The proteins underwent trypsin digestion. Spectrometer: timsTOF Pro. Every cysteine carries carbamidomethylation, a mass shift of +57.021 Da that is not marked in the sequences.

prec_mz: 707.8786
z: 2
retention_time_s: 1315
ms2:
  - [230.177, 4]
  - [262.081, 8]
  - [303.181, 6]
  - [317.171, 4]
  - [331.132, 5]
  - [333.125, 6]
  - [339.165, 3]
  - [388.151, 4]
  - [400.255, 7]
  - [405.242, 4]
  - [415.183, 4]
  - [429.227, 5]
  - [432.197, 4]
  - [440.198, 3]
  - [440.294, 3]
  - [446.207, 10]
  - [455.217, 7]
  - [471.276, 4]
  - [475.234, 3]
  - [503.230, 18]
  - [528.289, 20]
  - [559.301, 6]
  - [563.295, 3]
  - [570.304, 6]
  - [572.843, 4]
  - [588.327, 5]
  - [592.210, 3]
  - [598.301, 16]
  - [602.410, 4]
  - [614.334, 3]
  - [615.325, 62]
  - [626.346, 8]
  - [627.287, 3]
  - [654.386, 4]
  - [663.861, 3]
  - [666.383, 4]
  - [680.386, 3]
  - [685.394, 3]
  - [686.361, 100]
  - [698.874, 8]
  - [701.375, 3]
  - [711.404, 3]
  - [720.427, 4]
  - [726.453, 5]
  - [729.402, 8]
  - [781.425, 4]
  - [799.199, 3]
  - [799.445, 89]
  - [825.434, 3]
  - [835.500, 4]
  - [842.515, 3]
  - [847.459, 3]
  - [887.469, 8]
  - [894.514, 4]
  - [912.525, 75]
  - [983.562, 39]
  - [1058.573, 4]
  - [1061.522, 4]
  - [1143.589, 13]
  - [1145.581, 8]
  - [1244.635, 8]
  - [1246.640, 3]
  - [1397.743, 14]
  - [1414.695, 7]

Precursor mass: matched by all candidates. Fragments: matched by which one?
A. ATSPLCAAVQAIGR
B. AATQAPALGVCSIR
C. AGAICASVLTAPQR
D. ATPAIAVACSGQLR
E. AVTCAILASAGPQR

E: AVTCAILASAGPQR. Matched b and y ions per candidate: 1 for A, 1 for B, 3 for C, 0 for D and 13 for E.

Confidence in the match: 99%
Interpreted peaks:
mz,ion
686.361,y7+
799.445,y8+
912.525,y9+
615.325,y6+
983.562,y10+
528.289,y5+
503.230,b5+
598.301,b6-H2O+
1143.589,y11+
446.207,internal TCAI
1244.635,y12+
887.469,b9+
729.402,b7+
698.874,prec-H2O++
333.125,internal TCA
303.181,y2+
894.514,y9-H2O+
781.425,y8-H2O+
432.197,b4+
475.234,a5+
563.295,y11-H2O++